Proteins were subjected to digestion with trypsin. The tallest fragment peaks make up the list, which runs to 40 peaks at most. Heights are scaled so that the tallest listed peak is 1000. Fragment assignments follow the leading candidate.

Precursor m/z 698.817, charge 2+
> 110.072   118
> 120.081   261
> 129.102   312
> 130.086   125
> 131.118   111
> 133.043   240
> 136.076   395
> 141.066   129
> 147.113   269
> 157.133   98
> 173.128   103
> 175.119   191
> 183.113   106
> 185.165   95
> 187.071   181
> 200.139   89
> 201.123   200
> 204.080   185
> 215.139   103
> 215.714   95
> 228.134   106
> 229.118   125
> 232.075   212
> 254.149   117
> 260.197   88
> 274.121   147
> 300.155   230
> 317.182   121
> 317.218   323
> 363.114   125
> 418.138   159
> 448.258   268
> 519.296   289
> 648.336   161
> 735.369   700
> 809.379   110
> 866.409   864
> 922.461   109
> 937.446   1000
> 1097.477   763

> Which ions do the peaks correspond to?
147.113 y1, 260.197 y2, 317.218 y3, 448.258 y4, 519.296 y5, 648.336 y6, 866.409 y8, 937.446 y9, 1097.477 y10, 187.071 b2, 300.155 b3, 129.102 y1-H2O, 130.086 y1-NH3, 201.123 DI-CO internal, 204.080 C[Carbamidomethyl]A-CO internal, 229.118 DI internal, 232.075 C[Carbamidomethyl]A internal, 274.121 IC[Carbamidomethyl] internal, 133.043 immonium C(cam)

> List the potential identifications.
#1 ADIC[Carbamidomethyl]AM[Oxidation]AEAMGLK (high)

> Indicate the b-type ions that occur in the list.
b2 and b3.

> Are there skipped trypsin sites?
No.